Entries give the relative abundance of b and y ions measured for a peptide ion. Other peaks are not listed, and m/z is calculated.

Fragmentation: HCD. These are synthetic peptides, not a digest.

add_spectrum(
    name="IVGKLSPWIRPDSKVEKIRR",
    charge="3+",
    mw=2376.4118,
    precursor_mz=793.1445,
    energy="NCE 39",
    ions={1227.717: (0.06, "y10"), 1083.137: (0.10, "y18++"), 1054.626: (0.08, "y17++"), 1015.637: (0.11, "y8"), 990.579: (0.10, "y16++"), 934.037: (0.17, "y15++"), 903.517: (0.06, "b16++"), 890.521: (0.12, "y14++"), 881.524: (0.04, "b8"), 725.414: (0.02, "b13++"), 701.442: (0.04, "y5"), 692.413: (0.04, "y11++"), 614.362: (0.04, "y10++"), 572.399: (0.06, "y4"), 511.360: (0.09, "b5"), 508.322: (0.10, "y8++"), 398.276: (0.09, "b4"), 331.220: (0.03, "y2"), 270.181: (0.05, "b3"), 213.160: (0.17, "b2"), 175.119: (1.00, "y1")}
)

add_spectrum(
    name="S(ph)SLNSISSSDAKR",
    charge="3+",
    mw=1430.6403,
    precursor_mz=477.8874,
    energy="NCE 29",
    ions={1064.533: (0.01, "y10"), 950.490: (0.06, "y9"), 863.458: (0.12, "y8"), 750.374: (1.00, "y7"), 663.342: (0.38, "y6"), 589.312: (0.03, "y11++"), 576.310: (0.25, "y5"), 532.770: (0.35, "y10++"), 489.278: (0.16, "y4"), 475.749: (0.22, "y9++"), 432.233: (0.13, "y8++"), 375.691: (0.36, "y7++"), 374.251: (0.13, "y3"), 332.175: (0.14, "y6++"), 303.214: (0.03, "y2"), 288.659: (0.08, "y5++"), 255.038: (0.03, "b2"), 245.143: (0.02, "y4++"), 187.629: (0.05, "y3++"), 175.119: (0.11, "y1")}
)

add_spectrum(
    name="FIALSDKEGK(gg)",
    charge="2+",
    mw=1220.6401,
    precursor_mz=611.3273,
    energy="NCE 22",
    ions={1074.579: (0.02, "y9"), 961.495: (1.00, "y8"), 904.477: (0.05, "b8"), 890.458: (0.29, "y7"), 777.374: (0.57, "y6"), 775.435: (0.02, "b7"), 690.342: (0.14, "y5"), 647.340: (0.02, "b6"), 575.315: (0.05, "y4"), 537.793: (0.06, "y9++"), 532.313: (0.03, "b5"), 481.253: (0.19, "b9++"), 447.220: (0.02, "y3"), 445.733: (0.02, "y7++"), 445.281: (0.11, "b4"), 332.197: (0.35, "b3"), 318.177: (0.04, "y2"), 261.156: (0.45, "y1")}
)

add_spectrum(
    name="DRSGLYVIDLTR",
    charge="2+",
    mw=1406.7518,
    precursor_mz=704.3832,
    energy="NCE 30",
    ions={1233.647: (0.05, "b11"), 1136.631: (0.12, "y10"), 1132.600: (0.05, "b10"), 1049.599: (0.07, "y9"), 1019.516: (0.46, "b9"), 904.489: (0.06, "b8"), 879.493: (0.11, "y7"), 791.405: (0.07, "b7"), 716.430: (0.06, "y6"), 692.336: (0.03, "b6"), 646.870: (1.00, "y11++"), 617.362: (0.06, "y5"), 504.278: (0.03, "y4"), 389.251: (0.56, "y3"), 276.167: (0.02, "y2"), 272.135: (0.06, "b2"), 175.119: (0.14, "y1")}
)

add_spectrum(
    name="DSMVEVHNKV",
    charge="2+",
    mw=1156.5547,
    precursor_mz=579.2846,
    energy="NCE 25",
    ions={1040.483: (0.03, "b9"), 955.503: (0.17, "y8"), 912.388: (0.07, "b8"), 824.462: (0.71, "y7"), 798.345: (0.17, "b7"), 725.394: (1.00, "y6"), 661.286: (0.10, "b6"), 596.352: (0.43, "y5"), 562.218: (0.25, "b5"), 521.771: (0.46, "y9++"), 520.745: (0.23, "b9++"), 497.283: (0.51, "y4"), 478.255: (0.75, "y8++"), 433.175: (0.39, "b4"), 412.735: (0.27, "y7++"), 363.201: (0.02, "y6++"), 360.224: (0.39, "y3"), 334.107: (0.66, "b3"), 246.181: (0.14, "y2"), 203.066: (0.33, "b2"), 118.086: (0.03, "y1")}
)

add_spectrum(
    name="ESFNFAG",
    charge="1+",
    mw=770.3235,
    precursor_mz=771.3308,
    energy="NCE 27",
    ions={696.299: (0.45, "b6"), 625.262: (1.00, "b5"), 555.256: (0.09, "y5"), 478.193: (0.44, "b4"), 408.188: (0.16, "y4"), 364.150: (0.09, "b3"), 294.145: (0.07, "y3")}
)